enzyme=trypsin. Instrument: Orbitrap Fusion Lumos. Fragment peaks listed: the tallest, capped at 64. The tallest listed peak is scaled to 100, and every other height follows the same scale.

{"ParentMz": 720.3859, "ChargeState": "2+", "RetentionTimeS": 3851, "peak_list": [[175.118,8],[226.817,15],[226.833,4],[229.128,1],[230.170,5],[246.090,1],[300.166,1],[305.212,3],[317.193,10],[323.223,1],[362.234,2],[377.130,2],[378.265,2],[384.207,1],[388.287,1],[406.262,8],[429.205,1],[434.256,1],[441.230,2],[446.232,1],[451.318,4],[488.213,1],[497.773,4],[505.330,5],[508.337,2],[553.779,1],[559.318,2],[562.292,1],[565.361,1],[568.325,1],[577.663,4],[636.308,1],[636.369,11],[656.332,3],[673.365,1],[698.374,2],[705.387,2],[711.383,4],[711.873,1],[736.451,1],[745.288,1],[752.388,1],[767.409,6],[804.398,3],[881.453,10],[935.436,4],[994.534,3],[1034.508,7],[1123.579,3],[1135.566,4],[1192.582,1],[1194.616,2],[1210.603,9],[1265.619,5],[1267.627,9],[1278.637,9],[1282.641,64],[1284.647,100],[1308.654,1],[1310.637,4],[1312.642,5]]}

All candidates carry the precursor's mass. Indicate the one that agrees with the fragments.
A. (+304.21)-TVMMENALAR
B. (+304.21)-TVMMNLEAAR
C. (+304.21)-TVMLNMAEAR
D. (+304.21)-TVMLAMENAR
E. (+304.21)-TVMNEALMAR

B.

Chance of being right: 99%
Peak identities:
m/z 175.118: y1
m/z 317.193: y3
m/z 446.232: y4
m/z 559.318: y5
m/z 673.365: y6
m/z 804.398: y7
m/z 935.436: y8
m/z 1034.508: y9
m/z 406.262: b1
m/z 505.330: b2
m/z 636.369: b3
m/z 767.409: b4
m/z 881.453: b5
m/z 994.534: b6
m/z 1123.579: b7
m/z 1194.616: b8
m/z 229.128: y2-NH3
m/z 300.166: y3-NH3
m/z 429.205: y4-NH3
m/z 656.332: y6-NH3
m/z 378.265: a1
m/z 711.383: parent-H2O++
m/z 711.873: parent-NH3++
m/z 377.130: internal-MMN
m/z 488.213: internal-MNLE
m/z 305.212: tag ion